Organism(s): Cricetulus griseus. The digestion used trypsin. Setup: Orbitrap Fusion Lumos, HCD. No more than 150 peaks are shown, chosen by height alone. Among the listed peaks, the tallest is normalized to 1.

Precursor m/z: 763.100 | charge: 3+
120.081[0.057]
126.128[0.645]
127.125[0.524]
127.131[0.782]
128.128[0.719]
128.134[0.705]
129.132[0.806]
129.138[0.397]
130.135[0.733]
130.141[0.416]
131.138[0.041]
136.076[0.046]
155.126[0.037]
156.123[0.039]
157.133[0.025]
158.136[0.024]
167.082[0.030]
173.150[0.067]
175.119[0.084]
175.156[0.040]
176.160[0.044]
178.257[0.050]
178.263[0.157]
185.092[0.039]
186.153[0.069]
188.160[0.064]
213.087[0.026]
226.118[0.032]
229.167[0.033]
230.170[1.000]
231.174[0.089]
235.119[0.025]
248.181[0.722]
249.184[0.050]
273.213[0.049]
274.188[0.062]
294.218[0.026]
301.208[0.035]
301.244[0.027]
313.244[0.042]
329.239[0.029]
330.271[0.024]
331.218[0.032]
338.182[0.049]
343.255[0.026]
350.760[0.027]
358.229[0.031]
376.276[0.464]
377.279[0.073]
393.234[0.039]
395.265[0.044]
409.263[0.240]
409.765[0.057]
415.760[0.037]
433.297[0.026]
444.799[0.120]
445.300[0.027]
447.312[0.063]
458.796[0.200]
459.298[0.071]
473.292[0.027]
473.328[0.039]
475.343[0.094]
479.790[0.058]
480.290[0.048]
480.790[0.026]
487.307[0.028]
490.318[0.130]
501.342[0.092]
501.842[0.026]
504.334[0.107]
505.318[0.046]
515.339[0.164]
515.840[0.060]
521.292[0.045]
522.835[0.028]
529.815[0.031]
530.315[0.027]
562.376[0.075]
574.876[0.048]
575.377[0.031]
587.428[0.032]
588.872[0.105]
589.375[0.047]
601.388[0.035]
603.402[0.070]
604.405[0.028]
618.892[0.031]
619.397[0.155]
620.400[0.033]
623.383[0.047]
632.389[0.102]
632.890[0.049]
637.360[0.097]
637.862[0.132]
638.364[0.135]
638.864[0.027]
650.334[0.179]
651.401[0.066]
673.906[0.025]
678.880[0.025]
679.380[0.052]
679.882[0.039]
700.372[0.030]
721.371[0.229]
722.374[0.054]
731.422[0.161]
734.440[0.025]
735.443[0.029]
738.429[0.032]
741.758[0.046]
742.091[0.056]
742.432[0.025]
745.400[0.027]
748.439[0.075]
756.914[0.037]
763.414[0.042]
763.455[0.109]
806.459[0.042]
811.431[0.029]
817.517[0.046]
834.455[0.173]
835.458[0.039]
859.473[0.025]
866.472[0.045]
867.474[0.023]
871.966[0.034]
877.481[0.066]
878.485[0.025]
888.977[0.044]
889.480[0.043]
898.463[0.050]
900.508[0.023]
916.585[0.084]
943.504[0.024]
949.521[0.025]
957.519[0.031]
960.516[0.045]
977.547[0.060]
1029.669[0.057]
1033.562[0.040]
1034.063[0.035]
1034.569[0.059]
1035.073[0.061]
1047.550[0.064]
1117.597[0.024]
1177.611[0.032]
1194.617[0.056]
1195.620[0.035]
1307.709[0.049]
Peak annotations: 376.28 [y1]; 475.34 [y2]; 562.38 [y3]; 619.40 [y4]; 748.44 [y5]; 877.48 [y6]; 331.22 [b1]; 817.52 [b3]; 409.26 [b3++]; 916.59 [b4]; 458.80 [b4++]; 1029.67 [b5]; 515.34 [b5++]; 588.87 [b6++]; 632.39 [b7++]; 601.39 [y4-H2O]; 859.47 [y6-H2O]; 960.52 [y7-CH4SO]; 1047.55 [y8-CH4SO]; 1194.62 [y9-CH4SO]; 1307.71 [y10-CH4SO]; 623.38 [b7-H2O++]; 898.46 [b12-NH3++]; 120.08 [immonium F]; 230.17 [whole tag]; 126.13 [reporter ion]; 127.13 [reporter ion]; 127.13 [reporter ion]; 128.13 [reporter ion]; 128.13 [reporter ion]; 129.13 [reporter ion]; 129.14 [reporter ion]; 130.14 [reporter ion]; 130.14 [reporter ion]; 131.14 [reporter ion]; 231.17 [whole tag 13C]; 377.28 [y1 13C]; 409.77 [b3++ 13C]; 459.30 [b4++ 13C]; 515.84 [b5++ 13C]; 589.38 [b6++ 13C]; 620.40 [y4 13C]; 632.89 [b7++ 13C]; 878.49 [y6 13C]; 1195.62 [y9-CH4SO 13C]
Ranking:
1. [TMT6plex]-TK[TMT6plex]EVIFSM[Oxidation]EEGSVK[TMT6plex] 99%
Modified residues: a TMT 6/10/11-plex tag on the N-terminus, a TMT 6/10/11-plex tag on K2, oxidation on M8 and a TMT 6/10/11-plex tag on K14 | Elemental formula: C93[13C]12H174N19[15N]3O31S | Calculated monoisotopic mass: 2286.2750 Da | Intensity explained: 62% | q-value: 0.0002 | Observed mass: 2286.278 Da